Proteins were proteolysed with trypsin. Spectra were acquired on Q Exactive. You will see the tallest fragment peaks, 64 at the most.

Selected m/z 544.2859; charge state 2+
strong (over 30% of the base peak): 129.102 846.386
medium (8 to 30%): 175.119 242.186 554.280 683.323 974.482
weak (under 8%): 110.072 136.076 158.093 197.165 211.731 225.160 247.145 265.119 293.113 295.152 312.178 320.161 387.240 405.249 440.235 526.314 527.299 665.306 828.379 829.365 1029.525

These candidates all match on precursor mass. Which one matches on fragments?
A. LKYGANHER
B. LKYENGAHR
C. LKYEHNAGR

B (LKYENGAHR). Count of matched b and y ions: 6 for A, 9 for B and 7 for C.

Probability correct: 0.99
Peak assignments: 110.072 imm H, 136.076 imm Y, 158.093 y1-NH3+, 175.119 y1+, 225.160 b2-NH3+, 242.186 b2+, 265.119 internal-YE-CO, 293.113 internal-YE, 295.152 y2-NH3+, 312.178 y2+, 387.240 b3-H2O+, 405.249 b3+, 440.235 y4+, 554.280 y5+, 665.306 y6-H2O+, 683.323 y6+, 828.379 y7-H2O+, 829.365 y7-NH3+, 846.386 y7+, 974.482 y8+